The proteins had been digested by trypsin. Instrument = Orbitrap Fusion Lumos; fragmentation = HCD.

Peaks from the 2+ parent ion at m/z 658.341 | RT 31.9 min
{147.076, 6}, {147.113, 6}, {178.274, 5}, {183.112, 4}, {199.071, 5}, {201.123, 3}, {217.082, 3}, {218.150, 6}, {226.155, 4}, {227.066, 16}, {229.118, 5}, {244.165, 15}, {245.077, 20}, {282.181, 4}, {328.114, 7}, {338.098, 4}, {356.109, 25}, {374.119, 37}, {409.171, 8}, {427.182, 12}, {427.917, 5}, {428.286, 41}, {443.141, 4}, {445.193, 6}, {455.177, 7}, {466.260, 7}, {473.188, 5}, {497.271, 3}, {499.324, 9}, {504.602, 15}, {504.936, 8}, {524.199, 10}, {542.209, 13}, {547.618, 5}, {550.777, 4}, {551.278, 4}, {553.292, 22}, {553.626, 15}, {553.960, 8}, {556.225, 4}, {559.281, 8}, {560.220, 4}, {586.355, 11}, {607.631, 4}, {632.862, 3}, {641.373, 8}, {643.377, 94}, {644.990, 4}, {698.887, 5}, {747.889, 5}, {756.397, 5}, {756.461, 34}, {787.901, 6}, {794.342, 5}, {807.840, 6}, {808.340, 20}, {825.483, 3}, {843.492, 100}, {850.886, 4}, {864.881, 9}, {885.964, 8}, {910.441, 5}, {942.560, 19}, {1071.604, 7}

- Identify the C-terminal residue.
  Lysine [K].

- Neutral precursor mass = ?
  Evaluating 2 × (m/z − 1.00728) gives 1314.667 Da.

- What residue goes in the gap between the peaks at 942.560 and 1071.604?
  Gap: 129.044 | Match: glutamate (E) | Residue mass: 129.043

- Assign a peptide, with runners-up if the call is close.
  EDEVSIGSAPLAK
ID confidence: very high, 99%

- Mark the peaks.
  147.113 → y1
218.150 → y2
428.286 → y4
499.324 → y5
586.355 → y6
643.377 → y7
756.461 → y8
843.492 → y9
942.560 → y10
1071.604 → y11
245.077 → b2
374.119 → b3
473.188 → b4
560.220 → b5
201.123 → y2-NH3
825.483 → y9-H2O
227.066 → b2-H2O
356.109 → b3-H2O
455.177 → b4-H2O
542.209 → b5-H2O
217.082 → a2
445.193 → a4
229.118 → EV internal
282.181 → APL internal

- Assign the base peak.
  The ion y9 accounts for m/z 843.492: the last 9 residues (SIGSAPLAK), charge 1+.

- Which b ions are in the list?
  b2, b3, b4 and b5.

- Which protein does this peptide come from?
  Intermembrane lipid transfer protein VPS13B (VPS13B, Q7Z7G8, Homo sapiens), residues 995 to 1007.